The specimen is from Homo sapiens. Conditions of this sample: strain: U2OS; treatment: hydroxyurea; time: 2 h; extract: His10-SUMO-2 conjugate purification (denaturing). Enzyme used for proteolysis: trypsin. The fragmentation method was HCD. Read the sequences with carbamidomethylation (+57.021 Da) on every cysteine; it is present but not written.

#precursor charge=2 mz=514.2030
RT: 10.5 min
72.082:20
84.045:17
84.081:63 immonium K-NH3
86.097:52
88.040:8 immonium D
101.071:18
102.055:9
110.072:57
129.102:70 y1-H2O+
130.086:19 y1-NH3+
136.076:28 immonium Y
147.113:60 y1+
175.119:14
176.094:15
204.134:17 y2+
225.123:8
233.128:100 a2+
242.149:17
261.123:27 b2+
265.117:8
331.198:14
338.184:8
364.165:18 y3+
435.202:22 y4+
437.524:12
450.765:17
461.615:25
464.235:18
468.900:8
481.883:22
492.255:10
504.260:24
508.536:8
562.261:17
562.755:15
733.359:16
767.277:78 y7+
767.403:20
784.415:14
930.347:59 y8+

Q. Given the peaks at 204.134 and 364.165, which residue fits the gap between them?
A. Observed 160.031, residue mass 160.031, matched to cysteine (C) with carbamidomethylation.

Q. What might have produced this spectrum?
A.
* PYGCDACGK [probable, 95%]

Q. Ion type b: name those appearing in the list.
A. b2.

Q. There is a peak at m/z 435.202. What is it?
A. Assignment for m/z 435.202: y4+, i.e. the last 4 residues (ACGK), charge 1+.

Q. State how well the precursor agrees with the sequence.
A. Compared with the calculated m/z (514.2022), the error amounts to +1.5 ppm.

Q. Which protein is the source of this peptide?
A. Zinc finger protein 865 (ZNF865, P0CJ78), residues 696 to 704.